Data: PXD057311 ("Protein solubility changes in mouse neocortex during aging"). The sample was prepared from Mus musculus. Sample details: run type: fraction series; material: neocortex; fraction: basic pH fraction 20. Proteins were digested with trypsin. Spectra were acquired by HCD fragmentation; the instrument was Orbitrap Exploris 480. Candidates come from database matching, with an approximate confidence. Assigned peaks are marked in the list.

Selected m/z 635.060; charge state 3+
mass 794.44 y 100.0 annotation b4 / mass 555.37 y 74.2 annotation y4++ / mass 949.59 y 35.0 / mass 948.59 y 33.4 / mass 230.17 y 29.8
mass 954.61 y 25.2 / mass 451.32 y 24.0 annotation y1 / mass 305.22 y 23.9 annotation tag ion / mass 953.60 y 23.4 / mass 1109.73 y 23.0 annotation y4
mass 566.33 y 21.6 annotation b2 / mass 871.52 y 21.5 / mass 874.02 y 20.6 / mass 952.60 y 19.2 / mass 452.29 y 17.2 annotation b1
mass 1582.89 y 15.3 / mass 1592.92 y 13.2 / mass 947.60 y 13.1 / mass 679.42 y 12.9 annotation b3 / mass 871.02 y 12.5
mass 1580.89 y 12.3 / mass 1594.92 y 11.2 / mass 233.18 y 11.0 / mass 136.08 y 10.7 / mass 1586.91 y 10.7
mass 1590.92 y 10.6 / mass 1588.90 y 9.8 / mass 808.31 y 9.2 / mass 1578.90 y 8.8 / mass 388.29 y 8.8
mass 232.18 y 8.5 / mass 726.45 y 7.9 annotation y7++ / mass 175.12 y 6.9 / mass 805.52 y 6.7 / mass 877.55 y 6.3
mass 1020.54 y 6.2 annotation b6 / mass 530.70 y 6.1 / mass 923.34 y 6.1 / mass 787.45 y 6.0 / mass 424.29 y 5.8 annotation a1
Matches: {"[TMTpro]-FNLDPEK[TMTpro]K[TMTpro]": "very high"}
Calculated monoisotopic mass: 1902.1396 Da
Share of listed intensity explained: 43%
Order not shown by the fragments: P5-E6